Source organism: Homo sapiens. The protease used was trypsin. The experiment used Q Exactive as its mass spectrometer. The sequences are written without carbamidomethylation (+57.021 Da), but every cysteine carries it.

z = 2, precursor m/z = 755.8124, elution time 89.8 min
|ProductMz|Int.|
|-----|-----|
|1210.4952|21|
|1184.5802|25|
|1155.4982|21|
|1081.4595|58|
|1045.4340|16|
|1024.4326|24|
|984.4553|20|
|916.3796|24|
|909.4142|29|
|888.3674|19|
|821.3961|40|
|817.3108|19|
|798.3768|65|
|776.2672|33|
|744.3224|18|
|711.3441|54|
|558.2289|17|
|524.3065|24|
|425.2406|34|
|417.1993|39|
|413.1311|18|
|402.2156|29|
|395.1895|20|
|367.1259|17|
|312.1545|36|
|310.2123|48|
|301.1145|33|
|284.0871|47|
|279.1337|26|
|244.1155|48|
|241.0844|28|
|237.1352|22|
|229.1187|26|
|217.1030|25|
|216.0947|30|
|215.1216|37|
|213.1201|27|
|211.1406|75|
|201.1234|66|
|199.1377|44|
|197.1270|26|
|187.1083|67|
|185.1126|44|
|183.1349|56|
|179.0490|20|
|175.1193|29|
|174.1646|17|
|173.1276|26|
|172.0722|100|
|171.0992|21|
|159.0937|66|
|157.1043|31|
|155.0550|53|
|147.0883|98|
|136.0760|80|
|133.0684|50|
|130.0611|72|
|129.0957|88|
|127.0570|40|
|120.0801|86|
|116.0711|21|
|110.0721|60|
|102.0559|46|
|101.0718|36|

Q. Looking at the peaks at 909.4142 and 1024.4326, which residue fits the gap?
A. The step is 115.0184; aspartate (D) has residue mass 115.0269 and matches it.

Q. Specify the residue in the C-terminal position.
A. F, phenylalanine.

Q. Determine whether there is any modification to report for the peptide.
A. The answer is no.

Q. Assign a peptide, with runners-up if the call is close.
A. GNEEGDSSGFEHVF
Probability correct: 90%

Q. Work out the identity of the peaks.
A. imm E at 102.06, imm H at 110.07, imm F at 120.08, b2 at 172.07, b3-17 at 284.09, b3 at 301.11, y3 at 402.22, b4-17 at 413.13, b8 at 776.27, y8 at 909.41, y9 at 1024.43, y10 at 1081.46, y11 at 1210.50

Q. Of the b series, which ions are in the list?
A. b2, b3 and b8.

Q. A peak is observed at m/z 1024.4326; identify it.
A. mz=1024.4326; ion=y9; description=the last 9 residues (DSSGFEHVF), charge 1+

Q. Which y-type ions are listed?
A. y3, y8, y9, y10 and y11.

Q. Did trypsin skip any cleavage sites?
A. None present.